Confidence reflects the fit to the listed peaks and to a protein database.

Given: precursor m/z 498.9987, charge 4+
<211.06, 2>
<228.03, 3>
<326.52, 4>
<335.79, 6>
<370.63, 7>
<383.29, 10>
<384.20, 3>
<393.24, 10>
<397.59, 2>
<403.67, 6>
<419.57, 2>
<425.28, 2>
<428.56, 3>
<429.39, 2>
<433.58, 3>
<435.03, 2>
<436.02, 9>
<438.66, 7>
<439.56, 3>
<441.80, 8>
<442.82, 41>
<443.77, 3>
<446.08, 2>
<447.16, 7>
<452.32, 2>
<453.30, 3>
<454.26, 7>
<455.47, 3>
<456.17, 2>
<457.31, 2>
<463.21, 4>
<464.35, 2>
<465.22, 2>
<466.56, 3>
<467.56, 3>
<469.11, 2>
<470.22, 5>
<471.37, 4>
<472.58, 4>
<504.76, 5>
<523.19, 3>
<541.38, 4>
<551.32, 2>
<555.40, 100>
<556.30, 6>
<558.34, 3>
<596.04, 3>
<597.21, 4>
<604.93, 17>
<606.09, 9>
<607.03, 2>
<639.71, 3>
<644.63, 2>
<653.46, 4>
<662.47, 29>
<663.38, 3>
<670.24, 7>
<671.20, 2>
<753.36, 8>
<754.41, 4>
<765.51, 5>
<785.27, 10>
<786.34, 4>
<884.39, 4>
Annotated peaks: 383.29 (y7(2+)), 393.24 (b7(2+)), 425.28 (y3), 436.02 (y12-18(3+) or b4-18), 442.82 (b8(2+)), 454.26 (b4), 541.38 (b5), 555.40 (y10(2+)), 604.93 (y11(2+)), 662.47 (y12(2+)), 670.24 (b6), 671.20 (b6 iso1), 765.51 (y7), 785.27 (b7), 786.34 (b7 iso1), 884.39 (b8)
Proposed sequence: ARPESEDVTDQPAATHIR (99%)
Modifications: none
Chemical formula: C82H133N27O31
Calculated mass: 1991.9661 Da
Matched intensity: 60%
Bonds covered: 7 of 17
Observed mass: 1991.966 Da

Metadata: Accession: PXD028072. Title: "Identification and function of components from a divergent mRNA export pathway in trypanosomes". organism=Trypanosoma cruzi Dm28c. Recorded for this sample: strain: Dm28c; genotype: wild type. Cleavage enzyme: trypsin. Mass spectrometer used: LTQ Orbitrap XL ETD. Fragment masses are of low resolution, good to about 0.5 m/z.